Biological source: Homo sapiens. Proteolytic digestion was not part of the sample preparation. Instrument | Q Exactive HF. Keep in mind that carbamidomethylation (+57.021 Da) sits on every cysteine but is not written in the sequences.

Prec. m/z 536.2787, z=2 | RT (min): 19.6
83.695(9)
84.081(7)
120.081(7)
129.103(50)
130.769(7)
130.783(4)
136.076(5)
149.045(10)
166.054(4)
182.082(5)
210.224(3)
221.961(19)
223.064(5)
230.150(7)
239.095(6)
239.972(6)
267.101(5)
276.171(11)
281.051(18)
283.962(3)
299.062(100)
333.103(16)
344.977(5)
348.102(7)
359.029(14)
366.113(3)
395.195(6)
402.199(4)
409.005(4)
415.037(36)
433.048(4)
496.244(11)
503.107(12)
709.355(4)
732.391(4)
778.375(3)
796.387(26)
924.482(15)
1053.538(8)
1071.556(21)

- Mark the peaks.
  immonium K-NH3 = 84.08, immonium F = 120.08, y(1) = 166.05, y(2) = 267.10, b(2) = 276.17, y(3) = 395.20, y(4) = 496.24, y(6) = 709.36, y(7)-CH4SO = 732.39, y(7)-H2O = 778.38, y(7) = 796.39, y(8) = 924.48, prec = 1071.56

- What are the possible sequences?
  FKSNVTKTM[Oxidation]
Probability correct: 0.99

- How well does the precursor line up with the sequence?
  The m/z should be 536.2788 in theory, so the error is -0.2 ppm.

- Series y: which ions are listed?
  y1, y2, y3, y4, y6, y7 and y8.

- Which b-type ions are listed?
  b2.